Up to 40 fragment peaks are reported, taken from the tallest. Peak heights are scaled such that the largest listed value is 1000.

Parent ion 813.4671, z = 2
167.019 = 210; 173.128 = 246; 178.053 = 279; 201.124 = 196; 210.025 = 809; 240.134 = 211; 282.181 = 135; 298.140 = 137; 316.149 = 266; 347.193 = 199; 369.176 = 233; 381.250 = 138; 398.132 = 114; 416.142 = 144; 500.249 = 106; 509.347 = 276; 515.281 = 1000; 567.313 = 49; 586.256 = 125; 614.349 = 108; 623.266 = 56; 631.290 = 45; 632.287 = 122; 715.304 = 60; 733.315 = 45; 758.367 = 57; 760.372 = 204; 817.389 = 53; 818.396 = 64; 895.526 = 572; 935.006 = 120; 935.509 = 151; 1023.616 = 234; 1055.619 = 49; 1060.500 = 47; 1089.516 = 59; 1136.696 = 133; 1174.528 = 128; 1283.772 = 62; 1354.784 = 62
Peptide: GDVAFIKPLAVPAAEK [almost certain, 99%]
Molecular formula: C76H124N18O21; Mass error: +0.5 ppm; Cleavages seen: 8 of 15; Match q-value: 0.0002; Precursor neutral mass: 1624.920 Da; Termini: one end was not made by the enzyme; Order taken from the database: G1-V3, P8-A10, P12-A13, A14-K16
Peak assignments: 347.193 [y3]; 515.281 [y5]; 614.349 [y6]; 895.526 [y9]; 1023.616 [y10]; 1136.696 [y11]; 1283.772 [y12]; 1354.784 [y13]; 240.134 [internal PAA]; 282.181 [internal PLA]; 369.176 [internal PAAE]; 381.250 [internal PLAV]

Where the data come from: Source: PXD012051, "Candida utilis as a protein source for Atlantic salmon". Material from Salmo salar was analysed. Proteolysis was carried out with trypsin. The instrument in this experiment was Q Exactive.